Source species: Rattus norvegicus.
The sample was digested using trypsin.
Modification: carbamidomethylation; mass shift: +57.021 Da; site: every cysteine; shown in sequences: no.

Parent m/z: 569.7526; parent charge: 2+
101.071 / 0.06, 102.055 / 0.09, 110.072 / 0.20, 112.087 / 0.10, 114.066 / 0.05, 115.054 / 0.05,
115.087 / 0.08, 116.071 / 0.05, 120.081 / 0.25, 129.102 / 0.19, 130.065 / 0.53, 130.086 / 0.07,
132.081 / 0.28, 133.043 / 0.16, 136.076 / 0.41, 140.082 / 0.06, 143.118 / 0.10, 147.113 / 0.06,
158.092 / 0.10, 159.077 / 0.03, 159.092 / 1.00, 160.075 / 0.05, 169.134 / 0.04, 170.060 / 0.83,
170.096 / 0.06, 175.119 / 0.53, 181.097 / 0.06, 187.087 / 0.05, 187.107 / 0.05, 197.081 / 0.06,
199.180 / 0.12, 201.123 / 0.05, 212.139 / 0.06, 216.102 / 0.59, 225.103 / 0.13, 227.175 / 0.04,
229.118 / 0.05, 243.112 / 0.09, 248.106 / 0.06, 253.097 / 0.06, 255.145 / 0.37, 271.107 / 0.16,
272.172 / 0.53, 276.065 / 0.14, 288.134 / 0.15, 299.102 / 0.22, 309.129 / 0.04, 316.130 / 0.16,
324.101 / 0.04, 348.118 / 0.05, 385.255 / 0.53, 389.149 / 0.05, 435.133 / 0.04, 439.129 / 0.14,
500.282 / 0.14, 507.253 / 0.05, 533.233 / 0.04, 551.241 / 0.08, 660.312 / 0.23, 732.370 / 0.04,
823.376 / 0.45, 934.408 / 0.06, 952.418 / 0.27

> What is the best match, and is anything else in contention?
{"WEYCDIPR": "very high"}

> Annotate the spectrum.
175.119 = y1, 272.172 = y2, 385.255 = y3, 500.282 = y4, 660.312 = y5, 823.376 = y6, 952.418 = y7, 316.130 = b2, 158.092 = y1-NH3, 255.145 = y2-NH3, 934.408 = y7-H2O, 288.134 = a2, 201.123 = internal DI-CO, 229.118 = internal DI, 276.065 = internal CD, 324.101 = internal YC, 389.149 = internal CDI, 439.129 = internal YCD, 102.055 = E immonium, 112.087 = R-NH3 immonium, 133.043 = C(cam) immonium, 136.076 = Y immonium, 159.092 = W immonium

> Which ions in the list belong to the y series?
y1, y2, y3, y4, y5, y6 and y7.

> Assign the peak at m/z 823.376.
Peak m/z 823.376 -> y6: the last 6 residues (YCDIPR), charge 1+.